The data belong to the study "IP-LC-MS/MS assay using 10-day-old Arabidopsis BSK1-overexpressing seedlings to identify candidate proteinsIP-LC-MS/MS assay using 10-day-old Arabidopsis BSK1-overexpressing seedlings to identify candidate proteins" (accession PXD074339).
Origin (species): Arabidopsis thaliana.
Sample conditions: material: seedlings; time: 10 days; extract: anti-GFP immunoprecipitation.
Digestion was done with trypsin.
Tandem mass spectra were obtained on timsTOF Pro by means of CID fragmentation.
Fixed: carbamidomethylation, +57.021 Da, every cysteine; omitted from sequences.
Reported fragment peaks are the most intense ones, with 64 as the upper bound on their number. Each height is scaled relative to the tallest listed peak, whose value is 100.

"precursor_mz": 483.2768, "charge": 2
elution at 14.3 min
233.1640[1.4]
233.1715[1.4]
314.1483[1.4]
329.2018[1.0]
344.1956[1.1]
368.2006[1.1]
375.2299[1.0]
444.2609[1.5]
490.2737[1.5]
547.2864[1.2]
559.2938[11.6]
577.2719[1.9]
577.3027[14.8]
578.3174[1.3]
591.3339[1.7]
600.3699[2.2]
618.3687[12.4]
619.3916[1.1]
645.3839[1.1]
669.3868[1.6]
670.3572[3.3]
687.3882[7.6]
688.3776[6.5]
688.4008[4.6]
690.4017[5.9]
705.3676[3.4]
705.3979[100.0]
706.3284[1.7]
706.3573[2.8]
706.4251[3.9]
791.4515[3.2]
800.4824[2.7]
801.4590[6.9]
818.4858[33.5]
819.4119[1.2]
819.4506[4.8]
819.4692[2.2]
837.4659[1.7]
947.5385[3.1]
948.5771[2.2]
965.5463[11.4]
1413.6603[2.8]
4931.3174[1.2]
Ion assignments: 705.3979 is y6; 818.4858 is y7; 618.3687 is y5; 687.3882 is y6-H2O; 801.4590 is y7-NH3; 688.3776 is y6-NH3; 690.4017 is b6; 819.4506 is b7; 791.4515 is a7; 800.4824 is y7-H2O; 591.3339 is b5; 444.2609 is int LSSR; 233.1640 is a2; 344.1956 is y6-H2O^2+; 375.2299 is y3
Interpretation: FLSSRVEK
Estimated confidence: confident
Also possible: none
Modifications: none
Molecular formula: C43H72N12O13
Monoisotopic mass: 964.5342 Da
Precursor error: +5.0 ppm
Bonds covered: 6 of 7
Measured neutral mass: 964.539 Da